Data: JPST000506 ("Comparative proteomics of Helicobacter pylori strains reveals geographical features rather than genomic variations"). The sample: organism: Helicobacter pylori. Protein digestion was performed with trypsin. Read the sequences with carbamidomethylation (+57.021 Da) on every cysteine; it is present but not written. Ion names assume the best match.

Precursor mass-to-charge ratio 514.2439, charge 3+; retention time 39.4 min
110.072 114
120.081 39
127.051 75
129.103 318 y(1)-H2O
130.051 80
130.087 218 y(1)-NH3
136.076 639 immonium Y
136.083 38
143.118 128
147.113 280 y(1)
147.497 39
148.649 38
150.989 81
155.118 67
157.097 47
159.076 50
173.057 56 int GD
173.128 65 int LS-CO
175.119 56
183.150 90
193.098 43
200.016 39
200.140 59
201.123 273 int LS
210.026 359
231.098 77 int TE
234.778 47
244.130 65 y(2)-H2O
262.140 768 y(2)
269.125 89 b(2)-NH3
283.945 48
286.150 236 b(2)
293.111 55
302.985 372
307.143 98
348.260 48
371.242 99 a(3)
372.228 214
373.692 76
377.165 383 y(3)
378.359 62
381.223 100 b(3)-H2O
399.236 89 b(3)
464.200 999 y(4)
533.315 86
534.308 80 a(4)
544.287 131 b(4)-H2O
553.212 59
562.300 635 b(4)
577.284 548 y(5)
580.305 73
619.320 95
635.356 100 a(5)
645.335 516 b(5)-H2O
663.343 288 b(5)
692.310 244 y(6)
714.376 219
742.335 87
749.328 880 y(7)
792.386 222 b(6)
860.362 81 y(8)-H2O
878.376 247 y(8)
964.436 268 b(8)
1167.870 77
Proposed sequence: ERLYTEGDLSDDK (almost certain)
Molecular formula: C64H101N17O27
Calculated mass: 1539.7053 Da
Mass error: +3.0 ppm
Intensity explained: 74%
Observed mass: 1539.710 Da